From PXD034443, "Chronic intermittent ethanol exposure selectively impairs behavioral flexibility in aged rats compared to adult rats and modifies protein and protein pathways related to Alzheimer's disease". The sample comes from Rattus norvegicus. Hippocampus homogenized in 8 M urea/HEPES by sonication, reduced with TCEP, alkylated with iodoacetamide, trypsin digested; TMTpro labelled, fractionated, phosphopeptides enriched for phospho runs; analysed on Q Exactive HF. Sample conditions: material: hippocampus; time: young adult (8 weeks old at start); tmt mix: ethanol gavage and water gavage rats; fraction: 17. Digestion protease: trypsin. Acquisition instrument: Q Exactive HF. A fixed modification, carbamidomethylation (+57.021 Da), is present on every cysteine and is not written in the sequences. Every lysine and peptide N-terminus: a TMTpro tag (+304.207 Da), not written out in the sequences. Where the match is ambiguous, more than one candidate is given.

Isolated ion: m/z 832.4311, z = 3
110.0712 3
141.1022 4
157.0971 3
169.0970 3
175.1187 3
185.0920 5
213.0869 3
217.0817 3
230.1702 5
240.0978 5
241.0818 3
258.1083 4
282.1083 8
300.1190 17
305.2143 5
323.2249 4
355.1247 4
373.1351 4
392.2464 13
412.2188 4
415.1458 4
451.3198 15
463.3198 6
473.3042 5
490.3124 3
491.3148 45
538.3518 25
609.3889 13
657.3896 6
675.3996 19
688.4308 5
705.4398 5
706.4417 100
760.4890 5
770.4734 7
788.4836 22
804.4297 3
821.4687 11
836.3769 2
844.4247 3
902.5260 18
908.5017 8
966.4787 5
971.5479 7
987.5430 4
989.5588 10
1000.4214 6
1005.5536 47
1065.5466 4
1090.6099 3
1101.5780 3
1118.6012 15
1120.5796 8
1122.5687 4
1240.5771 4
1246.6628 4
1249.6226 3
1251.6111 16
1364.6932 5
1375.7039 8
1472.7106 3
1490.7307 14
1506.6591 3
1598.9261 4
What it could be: {"SVPSLNSEQEDPSDPASK": "99%"}
Modified residues: only the fixed ones; Elemental formula: C93[13C]14H173N23[15N]4O40; Calculated monoisotopic mass: 2494.2684 Da; Cleavages seen: 16 of 17
What each peak is: y1 451.3198 | y2 538.3518 | y3 609.3889 | y4 706.4417 | y5 821.4687 | y6 908.5017 | y7 1005.5536 | y8 1120.5796 | y9 1249.6226 | b1 392.2464 | b2 491.3148 | b4 675.3996 | b5 788.4836 | b6 902.5260 | b7 989.5588 | b8 1118.6012 | b9 1246.6628 | b10 1375.7039 | b11 1490.7307 | y4-H2O 688.4308 | y7-H2O 987.5430 | b2-H2O 473.3042 | b4-H2O 657.3896 | b5-H2O 770.4734 | b7-H2O 971.5479 | b8-NH3 1101.5780 | b11-H2O 1472.7106 | a2 463.3198 | a5 760.4890 | a8 1090.6099 | internal PA-CO 141.1022 | internal PS-CO 157.0971 | internal PA 169.0970 | internal PS 185.0920 | internal DP 213.0869 | internal SE 217.0817 | internal EQ-H2O 240.0978 | internal EQ 258.1083 | internal DPS-H2O 282.1083 | internal DPS 300.1190 | internal QED-H2O 355.1247 | internal QED 373.1351 | internal PSLN 412.2188 | internal DPSD 415.1458 | cleaved tag 305.2143